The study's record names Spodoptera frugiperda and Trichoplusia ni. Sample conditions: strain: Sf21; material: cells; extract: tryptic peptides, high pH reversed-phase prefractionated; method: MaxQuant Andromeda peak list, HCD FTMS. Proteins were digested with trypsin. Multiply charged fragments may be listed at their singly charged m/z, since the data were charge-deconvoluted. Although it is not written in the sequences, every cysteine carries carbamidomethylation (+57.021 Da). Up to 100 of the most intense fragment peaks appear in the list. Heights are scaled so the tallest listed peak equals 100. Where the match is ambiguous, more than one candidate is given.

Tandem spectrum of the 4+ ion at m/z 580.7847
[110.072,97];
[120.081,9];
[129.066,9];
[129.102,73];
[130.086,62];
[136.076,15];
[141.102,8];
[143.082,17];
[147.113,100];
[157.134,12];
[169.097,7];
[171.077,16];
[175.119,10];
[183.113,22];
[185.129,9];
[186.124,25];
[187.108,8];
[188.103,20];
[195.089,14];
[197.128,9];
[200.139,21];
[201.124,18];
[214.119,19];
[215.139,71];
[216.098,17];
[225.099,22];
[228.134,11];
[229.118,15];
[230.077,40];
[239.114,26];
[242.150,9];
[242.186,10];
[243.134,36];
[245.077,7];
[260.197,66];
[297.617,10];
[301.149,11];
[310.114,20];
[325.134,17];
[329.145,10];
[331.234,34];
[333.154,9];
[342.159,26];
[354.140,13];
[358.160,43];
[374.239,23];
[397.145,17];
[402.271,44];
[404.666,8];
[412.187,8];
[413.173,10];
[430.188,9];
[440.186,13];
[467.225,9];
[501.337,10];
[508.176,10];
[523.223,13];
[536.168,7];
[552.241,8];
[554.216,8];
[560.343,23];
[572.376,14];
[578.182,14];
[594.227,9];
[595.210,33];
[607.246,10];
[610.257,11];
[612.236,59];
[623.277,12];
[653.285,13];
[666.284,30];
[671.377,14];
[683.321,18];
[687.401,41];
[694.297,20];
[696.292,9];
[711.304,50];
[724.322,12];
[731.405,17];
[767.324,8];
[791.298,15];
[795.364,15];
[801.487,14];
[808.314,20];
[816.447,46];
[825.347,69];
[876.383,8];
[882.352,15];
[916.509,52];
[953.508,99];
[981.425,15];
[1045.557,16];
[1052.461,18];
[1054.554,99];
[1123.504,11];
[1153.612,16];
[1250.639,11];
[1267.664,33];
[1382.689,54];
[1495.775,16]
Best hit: NTSHGDVNLDNVTHEDAVAALK [secure, 99%]
Molecular formula: C96H154N30O37
Theoretical neutral mass: 2319.1091 Da
Precursor neutral mass: 2319.110 Da
Peak identities: imm. H 110.072, y1-H2O 129.102, y1-NH3 130.086, int(AA) 143.082, y1 147.113, int(AL-CO) 157.134, int(VT-H2O) 183.113, int(AL) 185.129, int(VN-CO) 186.124, a2 188.103, int(HG) 195.089, int(NL-CO) 200.139, int(VT) 201.124, int(VN) 214.119, b2 216.098, int(SH) 225.099, int(NL) 228.134, int(LD) 229.118, int(DN) 230.077, int(TH) 239.114, int(AVA) 242.150, y2-H2O 242.186, int(ED) 245.077, y2 260.197, b6-H2O++ 297.617, int(HGD) 310.114, int(DVN) 329.145, y3 331.234, int(SHGD) 397.145, y4 402.271, b8-NH3++ 404.666, b4 440.186, int(VTHE) 467.225, y5 501.337, y6 572.376, b6-H2O 594.227, b6-NH3 595.210, b6 612.236, y7 687.401, b7 711.304, b8-NH3 808.314, y8 816.447, b8 825.347, y9 953.508, y10 1054.554, y11 1153.612, y12-NH3 1250.639, y12 1267.664, y13 1382.689, y14 1495.775